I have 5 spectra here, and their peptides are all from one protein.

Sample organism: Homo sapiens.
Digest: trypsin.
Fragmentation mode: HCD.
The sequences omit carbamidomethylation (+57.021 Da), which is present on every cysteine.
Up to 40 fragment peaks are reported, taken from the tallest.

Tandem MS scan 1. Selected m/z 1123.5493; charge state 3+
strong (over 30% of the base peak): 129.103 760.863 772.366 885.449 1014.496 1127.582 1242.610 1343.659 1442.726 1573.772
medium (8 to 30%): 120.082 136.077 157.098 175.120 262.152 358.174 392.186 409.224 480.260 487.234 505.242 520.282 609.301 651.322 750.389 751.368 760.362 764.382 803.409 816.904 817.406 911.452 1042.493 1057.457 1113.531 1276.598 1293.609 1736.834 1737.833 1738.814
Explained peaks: 175.120 [y1 +R], 262.152 [y2 +S], 409.224 [y3 +F], 480.260 [y4 +A], 609.301 [y5 +E], 772.366 [y6 +Y], 885.449 [y7 +L], 1014.496 [y8 +E], 1127.582 [y9 +L], 1242.610 [y10 +D], 1343.659 [y11 +T], 1442.726 [y12 +V], 1573.772 [y13 +M], 1736.834 [y14 +Y], 157.098 [b2 +GV], 358.174 [b4 +NS], 505.242 [b5 +F], 764.382 [b7 +KM], 911.452 [b8 +F], 1042.493 [b9 +M], 1113.531 [b10 +A], 1276.598 [b11 +Y], 760.362 [b13²⁺ +KD], 816.904 [b14²⁺ +L], 487.234 [b5-H2O], 129.103 [a2], 392.186 [int DLY], 520.282 [int YKDL], 120.082 [Imm-F], 136.077 [Imm-Y], 760.863 [b13²⁺ iso1], 817.406 [b14²⁺ iso1], 1737.833 [y14 iso1]
Putative IDs:
1. GVNSFKMFMAYKDLYMVTDLELYEAFSR (99%)

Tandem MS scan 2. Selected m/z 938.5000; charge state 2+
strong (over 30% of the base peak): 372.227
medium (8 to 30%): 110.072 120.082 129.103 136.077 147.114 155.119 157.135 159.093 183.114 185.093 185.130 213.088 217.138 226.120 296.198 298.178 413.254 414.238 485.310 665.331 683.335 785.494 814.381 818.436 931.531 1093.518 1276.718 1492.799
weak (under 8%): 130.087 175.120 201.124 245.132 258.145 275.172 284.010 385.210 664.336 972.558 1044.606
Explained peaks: 147.114 [y1 +K], 275.172 [y2 +Q], 372.227 [y3 +P], 485.310 [y4 +I], 818.436 [y7 +DFA], 931.531 [y8 +I], 1044.606 [y9 +I], 1276.718 [y11 +TM], 185.093 [b2 +[+42.0106]-AA], 298.178 [b3 +L], 385.210 [b4 +S], 129.103 [y1-H2O], 130.087 [y1-NH3], 258.145 [y2-NH3], 683.335 [b8-H2O], 814.381 [b9-H2O], 157.135 [int AL-CO], 183.114 [int LS-H2O], 185.130 [int AL], 201.124 [int LS], 217.138 [int MI-CO], 226.120 [int PQ], 245.132 [int MI], 120.082 [Imm-F]
Putative IDs:
1. [+42.0106]-AALSGGTTMIIDFAIPQK (90%)

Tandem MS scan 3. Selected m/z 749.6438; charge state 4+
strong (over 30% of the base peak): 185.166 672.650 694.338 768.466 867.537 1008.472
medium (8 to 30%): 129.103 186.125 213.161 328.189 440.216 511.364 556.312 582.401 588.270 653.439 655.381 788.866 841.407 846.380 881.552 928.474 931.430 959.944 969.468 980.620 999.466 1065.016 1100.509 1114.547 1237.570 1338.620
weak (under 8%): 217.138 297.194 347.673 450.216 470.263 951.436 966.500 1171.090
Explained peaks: 450.216 [y4], 694.338 [y6 +PF], 347.673 [y6²⁺], 841.407 [y7 +F], 969.468 [y8 +Q], 1100.509 [y9 +M], 1237.570 [y10 +H], 1338.620 [y11 +T], 788.866 [y13²⁺ +TH], 846.380 [y14²⁺ +D], 931.430 [y16²⁺ +GI], 959.944 [y17²⁺ +G], 1008.472 [y18²⁺ +P], 672.650 [y18³⁺], 1065.016 [y19²⁺ +L], 1114.547 [y20²⁺ +V], 1171.090 [y21²⁺ +L], 928.474 [y26³⁺], 213.161 [b2 +VL], 328.189 [b3 +D], 470.263 [b5 +AA], 655.381 [b7 +GK], 768.466 [b8 +L], 867.537 [b9 +V], 980.620 [b10 +L], 951.436 [y17-NH3²⁺], 999.466 [y18-H2O²⁺], 185.166 [a2], 186.125 [int GK], 440.216 [int PGGID]
Putative IDs:
1. VLDAAGKLVLPGGIDTHTHMQFPFMGSR (99%)

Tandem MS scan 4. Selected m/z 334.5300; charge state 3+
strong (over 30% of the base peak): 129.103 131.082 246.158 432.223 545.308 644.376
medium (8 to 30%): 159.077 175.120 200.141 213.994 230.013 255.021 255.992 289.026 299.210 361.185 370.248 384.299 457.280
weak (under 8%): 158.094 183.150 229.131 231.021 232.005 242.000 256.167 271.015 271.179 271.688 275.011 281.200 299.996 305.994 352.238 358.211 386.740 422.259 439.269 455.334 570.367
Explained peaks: 175.120 [y1 +R], 246.158 [y2 +A], 361.185 [y3 +D], 432.223 [y4 +A], 545.308 [y5 +I], 644.376 [y6 +V], 386.740 [y7²⁺ +K], 422.259 [y8²⁺ +A], 159.077 [b2 +SA], 358.211 [b4 +AK], 457.280 [b5 +V], 570.367 [b6 +I], 158.094 [y1-NH3], 229.131 [y2-NH3], 439.269 [b5-H2O], 131.082 [a2], 200.141 [int AK], 271.179 [int AAK], 299.210 [int AKV], 370.248 [int AAKV]
Putative IDs:
1. SAAKVIADAR (90%)

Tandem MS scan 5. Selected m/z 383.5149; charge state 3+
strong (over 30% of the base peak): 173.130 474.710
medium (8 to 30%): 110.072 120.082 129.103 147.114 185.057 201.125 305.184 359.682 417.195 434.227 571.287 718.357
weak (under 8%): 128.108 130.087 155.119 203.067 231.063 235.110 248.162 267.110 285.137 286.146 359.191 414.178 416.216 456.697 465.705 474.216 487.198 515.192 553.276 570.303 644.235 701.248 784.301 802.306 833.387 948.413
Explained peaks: 147.114 [y1 +K], 248.162 [y2 +T], 305.184 [y3 +G], 434.227 [y4 +Q[+0.9840]], 571.287 [y5 +H], 286.146 [y5²⁺], 718.357 [y6 +F], 359.682 [y6²⁺], 833.387 [y7 +D], 417.195 [y7²⁺], 948.413 [y8 +D], 474.710 [y8²⁺], 201.125 [b2 +SI], 129.103 [y1-H2O], 130.087 [y1-NH3], 416.216 [y4-H2O], 553.276 [y5-H2O], 465.705 [y8-H2O²⁺], 173.130 [a2], 203.067 [int DD-CO], 231.063 [int DD], 267.110 [int HQ[+0.9840]], 285.137 [int FH], 414.178 [int FHQ[+0.9840]], 515.192 [int DDFH], 110.072 [Imm-H], 120.082 [Imm-F]
Putative IDs:
1. SIDDFHQ[+0.9840]GTK (99%)

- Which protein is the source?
  Dihydropyrimidinase (DPYS, Q14117).

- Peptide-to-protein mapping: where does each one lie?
  VLDAAGKLVLPGGIDTHTHMQFPFMGSR (51-78), SIDDFHQGTK (79-88), AALSGGTTMIIDFAIPQK (89-106), GVNSFKMFMAYKDLYMVTDLELYEAFSR (154-181), SAAKVIADAR (253-262).

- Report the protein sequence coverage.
  Coverage: 94 of 519 residues, 18%.